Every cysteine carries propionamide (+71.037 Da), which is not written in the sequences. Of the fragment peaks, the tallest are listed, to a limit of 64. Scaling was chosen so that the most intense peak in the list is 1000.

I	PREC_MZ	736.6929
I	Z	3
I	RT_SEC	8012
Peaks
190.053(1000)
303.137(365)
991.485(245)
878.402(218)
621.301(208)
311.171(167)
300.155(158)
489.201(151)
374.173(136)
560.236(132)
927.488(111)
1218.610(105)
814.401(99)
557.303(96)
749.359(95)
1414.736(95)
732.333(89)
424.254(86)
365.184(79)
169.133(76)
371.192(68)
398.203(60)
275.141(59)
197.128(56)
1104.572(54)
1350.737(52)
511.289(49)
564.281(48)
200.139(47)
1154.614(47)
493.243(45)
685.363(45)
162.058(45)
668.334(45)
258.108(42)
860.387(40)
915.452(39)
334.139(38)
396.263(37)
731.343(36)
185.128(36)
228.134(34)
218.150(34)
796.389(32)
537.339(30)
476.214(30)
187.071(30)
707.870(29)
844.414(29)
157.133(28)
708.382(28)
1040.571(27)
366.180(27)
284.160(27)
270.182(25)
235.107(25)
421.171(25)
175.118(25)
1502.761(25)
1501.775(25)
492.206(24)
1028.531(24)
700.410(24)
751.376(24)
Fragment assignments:
- IA-CO internal, 157.133
- a1, 162.058
- PV-CO internal, 169.133
- IA internal, 185.128
- AD internal, 187.071
- b1, 190.053
- PV internal, 197.128
- y2-H2O, 200.139
- y2, 218.150
- NI internal, 228.134
- FS internal, 235.107
- EQ internal, 258.108
- a2, 275.141
- SPV internal, 284.160
- IAD internal, 300.155
- b2, 303.137
- PVN internal, 311.171
- DAF internal, 334.139
- y3, 365.184
- LEQ internal, 371.192
- b3, 374.173
- SPVN internal, 398.203
- DAFS internal, 421.171
- PVNI internal, 424.254
- y4-NH3, 476.214
- b4, 489.201
- y4, 493.243
- PVNIL internal, 537.339
- y6-CH4SO, 557.303
- b5, 560.236
- y5, 564.281
- y6, 621.301
- y7-CH4SO, 685.363
- y13++, 707.870
- y7-NH3, 732.333
- y7, 749.359
- y8-CH4SO, 814.401
- y8-H2O, 860.387
- y8, 878.402
- y9-CH4SO, 927.488
- y9, 991.485
- y10-CH4SO, 1040.571
- y10, 1104.572
- y11-CH4SO, 1154.614
- y11, 1218.610
- y13-CH4SO, 1350.737
- y13, 1414.736
- y14, 1501.775
Suggested sequence: (ac)-M(ox)IADAFSPVNILEQGAQM(ox)AK
Estimated confidence: secure, 99%
Mods: acetylation on the N-terminus, oxidation on M1 and oxidation on M18
Chemical formula: C95H154N24O32S2
Precursor mass error: -1.5 ppm
Matched intensity: 91%
Cleavages seen: 17 of 19
Protein match: CCT-beta (PANT1444_LOCUS19259, A0A7S0NE50)
Position in protein: 1-20
Residues whose order the peaks leave open: P8-V9, A19-K20

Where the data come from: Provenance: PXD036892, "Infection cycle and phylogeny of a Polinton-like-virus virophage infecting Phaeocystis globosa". Protein cleavage by trypsin. MS2 fragmentation method: HCD.